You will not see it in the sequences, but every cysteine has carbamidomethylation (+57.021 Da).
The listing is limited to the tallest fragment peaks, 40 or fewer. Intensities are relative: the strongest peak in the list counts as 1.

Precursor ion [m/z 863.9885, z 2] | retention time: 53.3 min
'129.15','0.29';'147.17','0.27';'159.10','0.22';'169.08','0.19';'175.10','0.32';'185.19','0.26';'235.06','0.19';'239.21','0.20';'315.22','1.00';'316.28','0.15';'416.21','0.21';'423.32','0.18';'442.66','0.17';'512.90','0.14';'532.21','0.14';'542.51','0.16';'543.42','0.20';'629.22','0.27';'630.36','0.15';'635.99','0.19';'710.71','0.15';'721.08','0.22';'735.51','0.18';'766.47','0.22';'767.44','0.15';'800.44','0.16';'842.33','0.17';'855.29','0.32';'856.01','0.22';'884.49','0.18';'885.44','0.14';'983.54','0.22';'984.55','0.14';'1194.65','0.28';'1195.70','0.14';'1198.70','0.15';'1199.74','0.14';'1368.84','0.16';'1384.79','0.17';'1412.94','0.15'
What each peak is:
- 147.17: y1
- 315.22: y3
- 416.21: y4
- 884.49: b8
- 983.54: b9
- 1198.70: b12
- 129.15: y1-H2O
- 1384.79: a14
- 855.29: prec-H2O 2+
- 984.55: b9 M+1
- 1199.74: b12 M+1
Proposed sequence: VTRDEVIAVTGGLTPAK
Match probability: 90%
Molecular formula: C75H131N21O25 | Share of listed intensity explained: 36% | Backbone bonds with an ion: 6 of 16 | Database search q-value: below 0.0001 | Taxon: Mycolicibacterium smegmatis | Observed mass: 1725.962 Da | Residues the ladder does not order: V1-A8, T10-G12, P15-A16

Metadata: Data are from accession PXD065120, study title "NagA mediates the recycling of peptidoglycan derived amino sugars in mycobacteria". Origin (species): Mycolicibacterium smegmatis. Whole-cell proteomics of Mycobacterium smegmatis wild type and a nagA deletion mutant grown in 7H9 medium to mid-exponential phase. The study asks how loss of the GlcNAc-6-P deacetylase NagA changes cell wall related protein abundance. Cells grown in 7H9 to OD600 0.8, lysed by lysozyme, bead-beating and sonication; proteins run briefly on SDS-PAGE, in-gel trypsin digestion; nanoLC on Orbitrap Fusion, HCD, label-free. Experimental condition: material: whole cells; medium: Middlebrook 7H9; time: mid-exponential phase (OD600 0.8); genotype: wild type. Proteolysis: trypsin. The measurements were made on Orbitrap Fusion. MS2 resolution: low (0.5 m/z tolerance).